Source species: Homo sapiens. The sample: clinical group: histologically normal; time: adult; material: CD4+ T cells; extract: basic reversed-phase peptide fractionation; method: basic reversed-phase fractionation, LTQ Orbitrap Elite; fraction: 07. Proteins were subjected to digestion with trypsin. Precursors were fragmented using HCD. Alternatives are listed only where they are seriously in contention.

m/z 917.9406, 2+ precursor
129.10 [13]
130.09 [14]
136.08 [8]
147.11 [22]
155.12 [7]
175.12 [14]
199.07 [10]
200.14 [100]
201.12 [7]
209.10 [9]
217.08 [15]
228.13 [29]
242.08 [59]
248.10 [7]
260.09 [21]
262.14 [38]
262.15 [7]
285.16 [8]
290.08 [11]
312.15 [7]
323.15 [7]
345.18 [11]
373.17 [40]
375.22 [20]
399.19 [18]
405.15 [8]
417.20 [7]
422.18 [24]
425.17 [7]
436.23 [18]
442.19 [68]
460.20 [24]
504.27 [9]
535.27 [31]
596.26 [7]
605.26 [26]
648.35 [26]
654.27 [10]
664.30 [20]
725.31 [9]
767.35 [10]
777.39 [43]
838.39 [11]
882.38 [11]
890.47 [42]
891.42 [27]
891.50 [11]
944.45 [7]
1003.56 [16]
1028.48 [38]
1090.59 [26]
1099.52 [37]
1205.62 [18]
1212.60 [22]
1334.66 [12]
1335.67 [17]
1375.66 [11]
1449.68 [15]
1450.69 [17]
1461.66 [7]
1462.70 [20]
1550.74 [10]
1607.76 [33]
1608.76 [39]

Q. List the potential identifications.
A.
  [Carbamyl]-SELSYLAHNLC[Carbamidomethyl]EIDK (99%)

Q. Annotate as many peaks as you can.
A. 147.11 = y1 | 262.14 = y2 | 375.22 = y3 | 504.27 = y4 | 664.30 = y5 | 891.42 = y7 | 1028.48 = y8 | 1099.52 = y9 | 1212.60 = y10 | 1375.66 = y11 | 1462.70 = y12 | 260.09 = b2 | 373.17 = b3 | 460.20 = b4 | 944.45 = b8 | 129.10 = y1-H2O | 130.09 = y1-NH3 | 242.08 = b2-H2O | 442.19 = b4-H2O | 605.26 = b5-H2O | 345.18 = a3 | 200.14 = internal NL-CO | 201.12 = internal LS | 209.10 = internal AH | 228.13 = internal NL | 290.08 = internal C[Carbamidomethyl]E | 323.15 = internal AHN | 436.23 = internal LAHN | 136.08 = immonium Y

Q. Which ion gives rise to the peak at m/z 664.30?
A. The annotation at m/z 664.30 is y5, which stands for the last 5 residues (CEIDK), charge 1+.

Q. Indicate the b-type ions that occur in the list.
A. b2, b3, b4 and b8.

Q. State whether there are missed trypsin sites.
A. No, none.

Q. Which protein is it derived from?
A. Cell division cycle protein 23 homolog (CDC23, Q9UJX2), residues 314 to 328.